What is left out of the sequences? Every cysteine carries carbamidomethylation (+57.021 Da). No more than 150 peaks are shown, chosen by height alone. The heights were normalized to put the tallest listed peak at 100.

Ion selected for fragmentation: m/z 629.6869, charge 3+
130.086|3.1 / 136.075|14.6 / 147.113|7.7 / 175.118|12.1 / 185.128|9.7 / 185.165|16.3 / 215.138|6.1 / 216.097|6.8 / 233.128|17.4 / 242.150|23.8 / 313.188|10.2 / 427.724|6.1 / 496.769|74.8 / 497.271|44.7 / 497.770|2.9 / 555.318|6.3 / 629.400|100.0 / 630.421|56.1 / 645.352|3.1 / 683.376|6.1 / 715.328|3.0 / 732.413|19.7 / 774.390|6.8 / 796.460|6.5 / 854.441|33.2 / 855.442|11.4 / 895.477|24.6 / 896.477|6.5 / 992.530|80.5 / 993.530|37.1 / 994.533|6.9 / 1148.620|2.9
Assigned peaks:
147.113  y1 +K
732.413  y6
895.477  y7 +Y
992.530  y8 +P
496.769  y8 2+
1148.620  y10 +GV
242.150  b3 +GAL
313.188  b4 +A
555.318  b6 +LE
796.460  b9 +LAG
130.086  y1-NH3
185.128  AL internal
215.138  TL internal
136.075  Y immonium
497.271  y8 2+ isotope
497.770  y8 2+ 2nd isotope
896.477  y7 isotope
993.530  y8 isotope
994.533  y8 2nd isotope
Candidate sequences:
1. GALALELAGVPYEETLIK 99%
Modified residues: none; Formula: C87H143N19O27; Calculated mass: 1886.0401 Da; Mass error: -0.6 ppm; Cleavages seen: 9 of 17; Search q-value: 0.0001; From protein: Glutathione S-transferase family protein (PP_1347, Q88N68); Stretches of unproven order: G1-L3, L5-E6, L7-A8, E13-I17

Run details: The sample is from Pseudomonas putida KT2440. The sample: strain: PaW85 (KT2440 isogenic); material: whole cells; genotype: truA deletion; medium: M9 glucose + casamino acids; time: mid-log phase. The protease used was trypsin. The data come from LTQ Orbitrap XL.